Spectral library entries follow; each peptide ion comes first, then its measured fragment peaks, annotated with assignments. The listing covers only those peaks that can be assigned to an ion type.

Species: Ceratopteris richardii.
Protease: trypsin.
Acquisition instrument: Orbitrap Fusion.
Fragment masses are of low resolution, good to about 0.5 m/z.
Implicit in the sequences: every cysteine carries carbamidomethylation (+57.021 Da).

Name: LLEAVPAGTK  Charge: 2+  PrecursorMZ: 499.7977
199.17 17 a2
227.09 31 b2
288.12 8 y3-NH3
356.18 9 b3
427.19 10 b4
473.20 36 y5
474.25 8 y5 isotope
490.43 51 prec-H2O²⁺
526.21 22 b5
527.32 4 b5 isotope
572.39 17 y6
573.47 4 y6 isotope
623.43 5 b6
643.42 28 y7
644.35 7 y7 isotope
772.38 100 y8
773.32 31 y8 isotope
Est. probability: 99%